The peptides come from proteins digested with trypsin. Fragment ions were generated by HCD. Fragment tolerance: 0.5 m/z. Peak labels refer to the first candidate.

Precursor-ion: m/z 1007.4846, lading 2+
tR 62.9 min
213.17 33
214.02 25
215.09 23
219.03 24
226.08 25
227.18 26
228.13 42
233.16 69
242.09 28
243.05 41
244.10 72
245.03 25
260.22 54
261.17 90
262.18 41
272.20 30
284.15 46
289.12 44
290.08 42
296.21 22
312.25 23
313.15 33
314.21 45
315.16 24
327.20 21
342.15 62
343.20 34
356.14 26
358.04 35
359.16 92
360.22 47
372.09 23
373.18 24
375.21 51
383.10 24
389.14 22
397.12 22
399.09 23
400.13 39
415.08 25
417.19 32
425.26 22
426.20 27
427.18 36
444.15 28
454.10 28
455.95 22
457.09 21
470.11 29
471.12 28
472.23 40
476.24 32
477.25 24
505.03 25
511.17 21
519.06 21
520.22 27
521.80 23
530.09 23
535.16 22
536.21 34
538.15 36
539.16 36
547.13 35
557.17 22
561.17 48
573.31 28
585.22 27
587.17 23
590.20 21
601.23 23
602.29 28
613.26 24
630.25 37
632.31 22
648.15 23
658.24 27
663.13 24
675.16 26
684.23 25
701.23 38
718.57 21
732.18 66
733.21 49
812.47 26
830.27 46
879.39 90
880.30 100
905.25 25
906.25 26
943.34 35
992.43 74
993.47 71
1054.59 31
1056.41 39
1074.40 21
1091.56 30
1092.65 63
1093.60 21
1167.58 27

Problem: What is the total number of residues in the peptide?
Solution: Number of residues: 16.

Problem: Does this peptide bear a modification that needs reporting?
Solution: Yes - carbamidomethylation on C5.

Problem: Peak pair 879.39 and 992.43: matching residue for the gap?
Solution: Delta = 113.04; match: leucine or isoleucine (L/I) (residue mass 113.08).

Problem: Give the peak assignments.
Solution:
- 375.21: y3 +LDK
- 561.17: y4 +W
- 732.18: y6 +GN
- 879.39: y7 +F
- 992.43: y8 +I
- 1091.56: y9 +V
- 261.17: b2 +EM
- 648.15: b5 +VQC(+57.02)
- 658.24: y5-NH3
- 243.05: b2-H2O
- 342.15: b3-H2O
- 470.11: b4-H2O
- 630.25: b5-H2O
- 905.25: b7-H2O
- 906.25: b7-NH3
- 233.16: a2

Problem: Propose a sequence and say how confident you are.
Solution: EMVQC(+57.02)QFVIFGNWLDK
Assignment confidence: 0.99
Other possibilities: none found

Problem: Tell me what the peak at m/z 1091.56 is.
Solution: Assignment for m/z 1091.56: y9, i.e. the last 9 residues (VIFGNWLDK), charge 1+.

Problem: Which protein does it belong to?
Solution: Rap phosphatase (rapP, R9RWQ9), residues 189 to 204.